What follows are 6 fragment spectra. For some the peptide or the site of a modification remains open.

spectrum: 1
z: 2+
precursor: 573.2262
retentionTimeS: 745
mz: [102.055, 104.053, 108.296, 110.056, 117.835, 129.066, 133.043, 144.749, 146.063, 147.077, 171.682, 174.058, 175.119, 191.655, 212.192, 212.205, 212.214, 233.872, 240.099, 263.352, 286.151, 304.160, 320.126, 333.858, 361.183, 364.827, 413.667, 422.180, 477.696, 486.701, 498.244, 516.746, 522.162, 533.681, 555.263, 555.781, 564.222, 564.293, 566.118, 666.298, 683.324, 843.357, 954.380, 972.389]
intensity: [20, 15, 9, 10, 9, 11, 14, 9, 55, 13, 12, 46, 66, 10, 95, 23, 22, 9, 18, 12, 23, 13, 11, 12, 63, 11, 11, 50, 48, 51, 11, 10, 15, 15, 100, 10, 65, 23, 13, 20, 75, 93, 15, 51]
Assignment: [Acetyl]-MEC[Carbamidomethyl]QGHGER [99%]
Modifications: acetylation on the N-terminus and carbamidomethylation on C3 | Monoisotopic mass: 1144.4390 Da | Share of listed intensity explained: 70% | Bonds covered: 8 of 8 | Source protein: DnaJ homolog subfamily A member 1 (DNAJA1, P31689) | Species: Homo sapiens
Annotated peaks:
immonium E 102.055
immonium M 104.053
immonium C(cam) 133.043
a1 146.063
b1 174.058
y1 175.119
y2-H2O 286.151
y2 304.160
y3 361.183
y7-NH3 2+ 413.667
y7 2+ 422.180
y8-H2O 2+ 477.696
y8 2+ 486.701
y4 498.244
y5 555.263
precursor-H2O 2+ 564.222
y6-NH3 666.298
y6 683.324
y7 843.357
y8-H2O 954.380
y8 972.389

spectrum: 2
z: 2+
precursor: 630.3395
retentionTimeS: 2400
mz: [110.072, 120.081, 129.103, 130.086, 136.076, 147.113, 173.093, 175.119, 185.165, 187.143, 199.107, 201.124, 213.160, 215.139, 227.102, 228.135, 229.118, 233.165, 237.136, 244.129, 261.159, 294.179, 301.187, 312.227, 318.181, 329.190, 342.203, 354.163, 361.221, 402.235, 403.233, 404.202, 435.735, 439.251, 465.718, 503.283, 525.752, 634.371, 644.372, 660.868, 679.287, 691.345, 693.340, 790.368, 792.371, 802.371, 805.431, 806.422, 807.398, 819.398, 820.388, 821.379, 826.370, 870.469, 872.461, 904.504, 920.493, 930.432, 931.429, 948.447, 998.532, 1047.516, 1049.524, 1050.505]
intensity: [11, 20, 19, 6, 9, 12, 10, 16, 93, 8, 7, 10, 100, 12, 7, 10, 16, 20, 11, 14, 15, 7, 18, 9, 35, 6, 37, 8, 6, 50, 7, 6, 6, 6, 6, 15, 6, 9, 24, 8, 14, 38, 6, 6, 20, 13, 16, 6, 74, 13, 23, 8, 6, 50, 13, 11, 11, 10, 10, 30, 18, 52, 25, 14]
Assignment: IVVQQ[Deamidated]GMTPSAK [70%]; or IVVQ[Deamidated]QGMTPSAK [30%]
Positional isomers that this scan does not fully resolve.
Source protein: DNA-directed RNA polymerases I, II, and III subunit RPABC1 (POLR2E, P19388) | Species: Homo sapiens
Annotated peaks for the first candidate:
y1-H2O 129.103
y1-NH3 130.086
y1 147.113
a2 185.165
TP internal 199.107
y2-NH3 201.124
b2 213.160
VQ internal 228.135
b3 312.227
y4 402.235
y9-H2O 2+ 465.718
y5 503.283
y7 691.345
y8-H2O 802.371
y8 820.388
y9-H2O 930.432
y9-H2O iso1 931.429
y9 948.447
y10 1047.516

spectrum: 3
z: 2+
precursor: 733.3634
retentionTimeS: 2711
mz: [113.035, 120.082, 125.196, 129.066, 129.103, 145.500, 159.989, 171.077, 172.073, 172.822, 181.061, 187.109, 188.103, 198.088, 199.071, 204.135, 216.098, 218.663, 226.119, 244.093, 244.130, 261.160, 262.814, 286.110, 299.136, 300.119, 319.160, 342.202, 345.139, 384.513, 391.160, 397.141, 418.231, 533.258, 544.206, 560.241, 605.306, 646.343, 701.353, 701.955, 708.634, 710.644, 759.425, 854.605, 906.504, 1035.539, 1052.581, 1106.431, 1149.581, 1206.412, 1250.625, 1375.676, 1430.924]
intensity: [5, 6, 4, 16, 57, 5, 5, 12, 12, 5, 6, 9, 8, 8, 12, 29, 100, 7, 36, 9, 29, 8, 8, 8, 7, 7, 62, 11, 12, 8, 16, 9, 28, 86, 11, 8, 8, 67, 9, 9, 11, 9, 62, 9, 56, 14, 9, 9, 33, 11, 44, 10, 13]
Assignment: TNTNEFLIDVDKG [99%]
Modifications: none | Monoisotopic mass: 1464.7096 Da | Share of listed intensity explained: 69% | Bonds covered: 10 of 12 | Source protein: Tissue factor (F3, P13726) | Species: Homo sapiens
Annotated peaks:
immonium F 120.082
y2-NH3 187.109
a2 188.103
b2-H2O 198.088
b2-NH3 199.071
y2 204.135
b2 216.098
NE internal 244.093
DK internal 244.130
FL internal 261.160
b3-H2O 299.136
b3-NH3 300.119
y3 319.160
LID internal 342.202
TNE internal 345.139
NEF internal 391.160
y4 418.231
y5 533.258
b5 560.241
y6 646.343
y7 759.425
y8 906.504
y9 1035.539
y10 1149.581
y11 1250.625

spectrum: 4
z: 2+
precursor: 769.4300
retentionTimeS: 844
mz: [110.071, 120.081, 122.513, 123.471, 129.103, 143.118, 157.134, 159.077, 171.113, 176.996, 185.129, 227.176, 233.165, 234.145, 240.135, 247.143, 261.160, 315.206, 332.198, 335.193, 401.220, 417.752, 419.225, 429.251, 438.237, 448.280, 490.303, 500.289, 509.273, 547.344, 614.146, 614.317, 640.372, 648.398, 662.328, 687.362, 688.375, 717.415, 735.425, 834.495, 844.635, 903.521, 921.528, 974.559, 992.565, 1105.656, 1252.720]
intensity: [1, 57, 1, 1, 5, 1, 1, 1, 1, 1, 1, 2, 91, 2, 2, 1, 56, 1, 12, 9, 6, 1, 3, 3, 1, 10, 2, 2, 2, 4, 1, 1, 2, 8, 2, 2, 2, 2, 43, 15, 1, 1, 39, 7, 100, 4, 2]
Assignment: [Acetyl]-DKFLASVSTVLTSK [90%]; or DK[Acetyl]FLASVSTVLTSK [10%]
Positional isomers that this scan does not fully resolve.
Modifications: acetylation on the N-terminus | Monoisotopic mass: 1536.8399 Da | Share of listed intensity explained: 92% | Bonds covered: 11 of 13 | Source protein: Hemoglobin subunit alpha (HBA1, P69905) | Species: Homo sapiens
Annotated peaks for the first candidate:
immonium F 120.081
y1-H2O 129.103
LA-CO internal 157.134
AS internal 159.077
LA internal 185.129
FL-CO internal 233.165
y2 234.145
FL internal 261.160
FLA internal 332.198
y3 335.193
y8 2+ 417.752
y4 448.280
y5 547.344
y6 648.398
b13-H2O 2+ 687.362
y7-H2O 717.415
y7 735.425
y8 834.495
y9-H2O 903.521
y9 921.528
y10-H2O 974.559
y10 992.565
y11 1105.656
y12 1252.720

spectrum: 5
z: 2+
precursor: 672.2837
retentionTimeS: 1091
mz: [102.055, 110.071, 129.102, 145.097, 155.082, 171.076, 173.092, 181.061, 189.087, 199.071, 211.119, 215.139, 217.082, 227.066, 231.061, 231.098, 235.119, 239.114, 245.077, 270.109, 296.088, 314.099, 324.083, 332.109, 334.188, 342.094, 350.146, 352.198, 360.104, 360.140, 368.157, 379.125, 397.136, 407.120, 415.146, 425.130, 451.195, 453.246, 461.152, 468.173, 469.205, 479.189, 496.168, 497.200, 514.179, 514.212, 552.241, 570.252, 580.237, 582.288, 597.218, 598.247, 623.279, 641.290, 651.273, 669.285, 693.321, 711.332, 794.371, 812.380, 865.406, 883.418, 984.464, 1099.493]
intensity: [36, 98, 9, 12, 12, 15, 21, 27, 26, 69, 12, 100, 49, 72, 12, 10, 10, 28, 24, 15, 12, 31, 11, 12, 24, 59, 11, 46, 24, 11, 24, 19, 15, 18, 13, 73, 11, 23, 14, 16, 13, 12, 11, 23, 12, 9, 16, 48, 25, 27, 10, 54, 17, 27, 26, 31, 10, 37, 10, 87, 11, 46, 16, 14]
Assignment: EDDTATEETHPV [99%]
Modifications: none | Monoisotopic mass: 1342.5525 Da | Share of listed intensity explained: 60% | Bonds covered: 9 of 11 | Source protein: Pleiotropic regulator 1 (PLRG1, O43660) | Species: Homo sapiens
Annotated peaks:
a1 102.055
immonium H 110.071
TA-CO internal 145.097
TA-H2O internal 155.082
TA internal 173.092
TH-CO internal 211.119
y2 215.139
a2 217.082
b2-H2O 227.066
DD internal 231.061
TE internal 231.098
HP internal 235.119
TH internal 239.114
b2 245.077
a3 332.109
y3-H2O 334.188
b3-H2O 342.094
ETH-H2O internal 350.146
y3 352.198
b3 360.104
TEE internal 360.140
ETH internal 368.157
y4 453.246
b4 461.152
EETH internal 497.200
b5-H2O 514.179
y5 582.288
y6-H2O 693.321
y6 711.332
y7-H2O 794.371
y7 812.380
y8-H2O 865.406
y8 883.418
y9 984.464
y10 1099.493

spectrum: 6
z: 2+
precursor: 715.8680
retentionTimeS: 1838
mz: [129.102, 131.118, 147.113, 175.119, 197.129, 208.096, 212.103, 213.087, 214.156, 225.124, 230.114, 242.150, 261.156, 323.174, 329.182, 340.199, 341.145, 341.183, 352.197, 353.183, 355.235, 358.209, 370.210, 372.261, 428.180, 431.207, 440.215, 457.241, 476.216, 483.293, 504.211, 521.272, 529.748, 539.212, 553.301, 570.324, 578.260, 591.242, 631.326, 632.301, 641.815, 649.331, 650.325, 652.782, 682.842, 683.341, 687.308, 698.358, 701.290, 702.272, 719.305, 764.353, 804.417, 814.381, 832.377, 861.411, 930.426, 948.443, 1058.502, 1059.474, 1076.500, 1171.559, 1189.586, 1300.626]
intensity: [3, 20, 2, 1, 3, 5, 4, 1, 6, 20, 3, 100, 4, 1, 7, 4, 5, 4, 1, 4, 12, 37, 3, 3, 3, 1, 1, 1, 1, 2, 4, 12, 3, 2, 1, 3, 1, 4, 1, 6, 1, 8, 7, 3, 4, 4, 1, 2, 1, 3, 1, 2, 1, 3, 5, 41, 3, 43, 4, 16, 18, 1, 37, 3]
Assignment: LQIQSPDQYPNK [99%]
Modifications: none | Monoisotopic mass: 1429.7201 Da | Share of listed intensity explained: 83% | Bonds covered: 10 of 11 | Source protein: F-box only protein 5 (FBXO5, Q9UKT4) | Species: Homo sapiens
Annotated peaks:
y1-H2O 129.102
y1 147.113
PN internal 212.103
PD internal 213.087
a2 214.156
b2-NH3 225.124
b2 242.150
y2 261.156
IQS internal 329.182
y3-H2O 340.199
PDQ internal 341.145
y3-NH3 341.183
b3 355.235
y3 358.209
QIQ internal 370.210
QSPD internal 428.180
y7 2+ 431.207
QIQS internal 457.241
b4 483.293
PDQY internal 504.211
y4 521.272
y9-H2O 2+ 529.748
b5-NH3 553.301
b5 570.324
y5-NH3 632.301
y5 649.331
y11-H2O 2+ 650.325
y6 764.353
y7 861.411
y8-H2O 930.426
y8 948.443
y9-NH3 1059.474
y9 1076.500
y10 1189.586
y11-NH3 1300.626

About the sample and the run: The specimen is from Homo sapiens. Note that fragmentation was by HCD.